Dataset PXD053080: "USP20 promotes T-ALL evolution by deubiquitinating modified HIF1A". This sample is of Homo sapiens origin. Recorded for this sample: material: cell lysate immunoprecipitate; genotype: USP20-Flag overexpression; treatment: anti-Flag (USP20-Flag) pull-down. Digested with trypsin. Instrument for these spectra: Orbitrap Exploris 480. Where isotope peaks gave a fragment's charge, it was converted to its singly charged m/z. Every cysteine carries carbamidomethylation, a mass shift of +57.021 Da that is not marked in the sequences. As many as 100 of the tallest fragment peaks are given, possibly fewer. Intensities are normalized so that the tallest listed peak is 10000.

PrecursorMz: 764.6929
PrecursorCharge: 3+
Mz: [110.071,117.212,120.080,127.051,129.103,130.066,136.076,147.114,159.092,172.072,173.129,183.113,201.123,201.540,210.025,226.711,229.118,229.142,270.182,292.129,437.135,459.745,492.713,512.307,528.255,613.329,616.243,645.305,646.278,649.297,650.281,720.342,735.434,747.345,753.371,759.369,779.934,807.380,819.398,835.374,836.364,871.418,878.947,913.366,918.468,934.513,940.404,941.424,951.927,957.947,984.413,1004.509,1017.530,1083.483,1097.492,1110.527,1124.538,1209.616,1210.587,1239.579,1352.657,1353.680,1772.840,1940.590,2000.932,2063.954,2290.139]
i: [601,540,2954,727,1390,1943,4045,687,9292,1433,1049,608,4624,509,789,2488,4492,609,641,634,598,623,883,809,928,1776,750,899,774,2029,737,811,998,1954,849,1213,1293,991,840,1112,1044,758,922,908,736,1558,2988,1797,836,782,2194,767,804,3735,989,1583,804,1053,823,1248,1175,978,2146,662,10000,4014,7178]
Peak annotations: {"292.129": "y2", "940.404": "y8", "1110.527": "y10", "2063.954": "y19", "229.118": "b2", "913.366": "b8", "984.413": "b9", "492.713": "b9(2+)", "1083.483": "b10", "1239.579": "b12", "1352.657": "b13", "878.947": "b17(2+)", "2000.932": "b19", "957.947": "y18-H2O(2+)", "201.123": "a2", "270.182": "internal AVV", "649.297": "internal PHGLED", "110.071": "immonium H", "159.092": "immonium W"}
Best hit: VEMEDAHTAVVGIPHGLEDWS (prob. 90%)
Modifications: none
Formula: C100H150N26O34S
Monoisotopic mass: 2291.0528 Da
Share of listed intensity explained: 47%
Bond coverage: 9 of 20
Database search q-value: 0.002
Protein: Protein phosphatase 1B (PPM1B, O75688)
Protein positions: 34-54
Protein's organism: Homo sapiens
Order not fixed by the main ion series: V1-E2, M3-T8, P14-L17, E18-D19, W20-S21